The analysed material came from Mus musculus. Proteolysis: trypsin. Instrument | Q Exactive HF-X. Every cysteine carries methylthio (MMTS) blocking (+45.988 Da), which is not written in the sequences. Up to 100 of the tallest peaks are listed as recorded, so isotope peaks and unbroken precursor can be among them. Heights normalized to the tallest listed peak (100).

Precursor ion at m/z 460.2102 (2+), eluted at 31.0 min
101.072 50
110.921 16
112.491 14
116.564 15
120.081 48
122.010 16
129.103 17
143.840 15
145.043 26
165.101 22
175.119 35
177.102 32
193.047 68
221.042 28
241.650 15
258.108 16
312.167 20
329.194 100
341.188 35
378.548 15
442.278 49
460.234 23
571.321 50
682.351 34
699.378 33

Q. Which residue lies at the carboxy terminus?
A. R, that is, arginine.

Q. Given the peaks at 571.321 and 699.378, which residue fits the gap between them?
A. gap=128.057; residue=glutamine (Q); residue mass=128.059

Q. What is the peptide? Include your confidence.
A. CAQELPGR (prob. 99%)

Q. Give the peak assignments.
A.
| m/z | ion |
|---|---|
| 101.072 | Q immonium |
| 122.010 | a1 |
| 175.119 | y1 |
| 193.047 | a2 |
| 221.042 | b2 |
| 258.108 | internal QE |
| 312.167 | y3-17 |
| 329.194 | y3 |
| 341.188 | y6-18^2 |
| 442.278 | y4 |
| 571.321 | y5 |
| 682.351 | y6-17 |
| 699.378 | y6 |